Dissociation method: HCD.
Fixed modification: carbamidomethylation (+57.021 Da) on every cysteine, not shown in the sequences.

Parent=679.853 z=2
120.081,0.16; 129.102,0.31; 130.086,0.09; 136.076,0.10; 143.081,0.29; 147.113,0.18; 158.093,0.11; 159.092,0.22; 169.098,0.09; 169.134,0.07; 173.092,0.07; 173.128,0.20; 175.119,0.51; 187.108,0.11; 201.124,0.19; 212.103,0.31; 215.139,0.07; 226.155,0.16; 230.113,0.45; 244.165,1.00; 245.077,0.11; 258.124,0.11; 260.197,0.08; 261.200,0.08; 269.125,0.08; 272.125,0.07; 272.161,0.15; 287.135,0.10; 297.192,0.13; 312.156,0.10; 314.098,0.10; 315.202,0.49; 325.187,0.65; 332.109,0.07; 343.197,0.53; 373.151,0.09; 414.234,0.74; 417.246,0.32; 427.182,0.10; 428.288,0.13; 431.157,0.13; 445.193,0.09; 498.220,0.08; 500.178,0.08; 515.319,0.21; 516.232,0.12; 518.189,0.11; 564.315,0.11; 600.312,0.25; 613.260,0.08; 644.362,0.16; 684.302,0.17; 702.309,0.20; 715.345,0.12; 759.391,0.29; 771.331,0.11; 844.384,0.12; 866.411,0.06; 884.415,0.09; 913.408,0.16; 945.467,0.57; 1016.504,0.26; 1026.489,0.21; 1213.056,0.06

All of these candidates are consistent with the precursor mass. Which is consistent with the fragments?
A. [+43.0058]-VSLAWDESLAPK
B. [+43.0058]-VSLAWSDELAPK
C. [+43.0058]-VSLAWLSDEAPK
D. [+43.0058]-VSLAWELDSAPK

It is A, [+43.0058]-VSLAWDESLAPK. Tally of matched b and y ions: 16 for A, 12 for B, 11 for C and 11 for D.

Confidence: almost certain, 99%
Peak identities: y1 = 147.113; y2 = 244.165; y3 = 315.202; y4 = 428.288; y5 = 515.319; y6 = 644.362; y7 = 759.391; y8 = 945.467; y9 = 1016.504; b1 = 143.081; b2 = 230.113; b3 = 343.197; b4 = 414.234; b5 = 600.312; b6 = 715.345; b7 = 844.384; y1-H2O = 129.102; y1-NH3 = 130.086; y2-H2O = 226.155; y3-H2O = 297.192; b2-H2O = 212.103; b3-H2O = 325.187; b8-H2O = 913.408; b9-H2O = 1026.489; int. AP = 169.098; int. SL-CO = 173.128; int. SL = 201.124; int. DE = 245.077; int. AW = 258.124; int. SLA = 272.161; int. DES-H2O = 314.098; int. DES = 332.109; int. AWD = 373.151; int. WDE = 431.157; int. DESL = 445.193; int. WDES = 518.189; immonium W = 159.092